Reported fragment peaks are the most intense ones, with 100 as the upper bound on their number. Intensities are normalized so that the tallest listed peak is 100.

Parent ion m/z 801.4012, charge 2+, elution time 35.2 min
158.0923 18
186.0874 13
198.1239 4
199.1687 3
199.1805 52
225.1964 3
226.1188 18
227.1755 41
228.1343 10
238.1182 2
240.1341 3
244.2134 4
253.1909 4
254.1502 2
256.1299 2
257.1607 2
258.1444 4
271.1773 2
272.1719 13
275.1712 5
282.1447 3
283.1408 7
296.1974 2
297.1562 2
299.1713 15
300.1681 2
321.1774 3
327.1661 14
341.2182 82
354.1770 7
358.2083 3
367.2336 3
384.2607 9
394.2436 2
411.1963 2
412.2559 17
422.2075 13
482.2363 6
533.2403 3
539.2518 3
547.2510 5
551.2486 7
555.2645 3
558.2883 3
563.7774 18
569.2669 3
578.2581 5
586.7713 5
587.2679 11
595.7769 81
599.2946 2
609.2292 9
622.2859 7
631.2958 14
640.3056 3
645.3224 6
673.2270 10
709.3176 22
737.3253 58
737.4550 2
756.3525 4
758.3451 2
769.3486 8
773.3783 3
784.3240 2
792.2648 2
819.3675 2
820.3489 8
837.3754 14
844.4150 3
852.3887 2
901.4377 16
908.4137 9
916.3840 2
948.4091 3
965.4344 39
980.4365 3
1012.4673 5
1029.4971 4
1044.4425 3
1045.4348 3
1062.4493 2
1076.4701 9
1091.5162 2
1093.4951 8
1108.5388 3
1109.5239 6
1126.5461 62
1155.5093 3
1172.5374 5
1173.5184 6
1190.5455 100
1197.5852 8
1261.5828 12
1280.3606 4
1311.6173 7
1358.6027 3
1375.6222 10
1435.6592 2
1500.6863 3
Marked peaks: {"y2": 275.1712, "y3": 422.2075, "y4": 551.2486, "y5": 622.2859, "y6": 709.3176, "y7": 837.3754, "y8": 908.4137, "y9": 965.4344, "y10": 1093.4951, "y10++": 547.2510, "y11": 1190.5455, "y11++": 595.7769, "y12": 1261.5828, "y12++": 631.2958, "y13": 1375.6222, "b2": 227.1755, "b3": 341.2182, "b4": 412.2559, "y2-H2O": 257.1607, "y2-NH3": 258.1444, "y3-CH4SO": 358.2083, "y4-H2O": 533.2403, "y5-CH4SO": 558.2883, "y6-CH4SO": 645.3224, "y7-CH4SO": 773.3783, "y7-H2O": 819.3675, "y7-NH3": 820.3489, "y8-CH4SO": 844.4150, "y9-CH4SO": 901.4377, "y9-NH3": 948.4091, "y10-CH4SO": 1029.4971, "y10-NH3": 1076.4701, "y11-CH4SO": 1126.5461, "y11-H2O": 1172.5374, "y11-NH3": 1173.5184, "y11-CH4SO++": 563.7774, "y11-H2O++": 586.7713, "y11-NH3++": 587.2679, "y12-CH4SO": 1197.5852, "y12-CH4SO++": 599.2946, "y13-NH3": 1358.6027, "b4-H2O": 394.2436, "a2": 199.1805, "a4": 384.2607, "internal-NA-CO": 158.0923, "internal-NA": 186.0874, "internal-PQ-CO": 198.1239, "internal-PQ": 226.1188, "internal-IN": 228.1343, "internal-NAP": 283.1408, "internal-APQ": 297.1562, "internal-INA": 299.1713, "internal-APQG": 354.1770, "internal-NAPQ": 411.1963, "internal-PQGAQ": 482.2363, "internal-PQGAQS": 569.2669}
Candidate: LINAPQGAQSAEM[Oxidation]QK
Match probability: 99%
Mods: oxidation on M13
Molecular formula: C66H112N20O24S
Monoisotopic mass: 1600.7879 Da
Mass error: -0.0 ppm
Matched intensity: 79%
Backbone bonds with an ion: 12 of 14
Source protein: Calcium-regulated actin-bundling protein C-terminal domain-containing protein (EHI_010570, C4LYU4)
Location: 116-130
Neutral mass: 1600.788 Da

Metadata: This sample is of Entamoeba histolytica HM-1:IMSS origin. Experimental condition: strain: HM-1:IMSS; material: trophozoites; genotype: empty vector (pEhEx-HA mock); treatment: DSP crosslinking; medium: BIS medium; extract: anti-HA co-immunoprecipitation eluate. Digestion of the proteins employed trypsin. For these measurements the instrument was Orbitrap Fusion Lumos.